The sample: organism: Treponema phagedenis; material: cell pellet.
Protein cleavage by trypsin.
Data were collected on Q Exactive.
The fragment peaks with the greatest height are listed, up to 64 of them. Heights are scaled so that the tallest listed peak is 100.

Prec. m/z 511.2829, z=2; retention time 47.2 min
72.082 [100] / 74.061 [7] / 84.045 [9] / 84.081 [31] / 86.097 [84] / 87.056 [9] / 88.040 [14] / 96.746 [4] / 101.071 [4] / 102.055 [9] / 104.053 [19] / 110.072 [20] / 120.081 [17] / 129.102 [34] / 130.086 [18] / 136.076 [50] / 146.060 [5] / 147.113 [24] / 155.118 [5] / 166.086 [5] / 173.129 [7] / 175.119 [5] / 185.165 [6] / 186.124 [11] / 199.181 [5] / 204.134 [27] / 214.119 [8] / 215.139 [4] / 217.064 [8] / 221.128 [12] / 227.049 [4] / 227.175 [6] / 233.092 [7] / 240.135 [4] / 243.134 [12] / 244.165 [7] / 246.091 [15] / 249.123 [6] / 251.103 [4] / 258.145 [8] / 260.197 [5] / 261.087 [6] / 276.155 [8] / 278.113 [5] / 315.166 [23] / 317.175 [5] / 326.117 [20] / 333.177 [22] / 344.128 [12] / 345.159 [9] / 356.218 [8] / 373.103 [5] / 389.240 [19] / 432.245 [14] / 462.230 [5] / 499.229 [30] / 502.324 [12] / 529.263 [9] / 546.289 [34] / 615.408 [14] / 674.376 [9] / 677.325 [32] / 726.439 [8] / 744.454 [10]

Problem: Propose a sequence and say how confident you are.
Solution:
* NYELILEK - 0.99

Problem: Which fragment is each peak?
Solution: 84.045 immonium E-H2O | 84.081 immonium K-NH3 | 86.097 immonium L/I | 87.056 a1 | 102.055 immonium E | 129.102 y1-H2O | 130.086 y1-NH3 | 136.076 immonium Y | 147.113 y1 | 258.145 y2-H2O | 261.087 b2-NH3 | 276.155 y2 | 278.113 b2 | 356.218 internal ELI | 389.240 y3 | 502.324 y4 | 615.408 y5 | 726.439 y6-H2O | 744.454 y6

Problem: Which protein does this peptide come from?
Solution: Tetratricopeptide repeat protein (FUT82_00245, A0AAF1DBA5, Treponema phagedenis), residues 213 to 220 (shared; other genes: 1).

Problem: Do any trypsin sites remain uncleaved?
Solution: No missed cleavages.

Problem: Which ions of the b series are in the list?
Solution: b2.

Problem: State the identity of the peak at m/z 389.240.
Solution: The ion y3 gives the peak at m/z 389.240; it corresponds to the last 3 residues (LEK), charge 1+.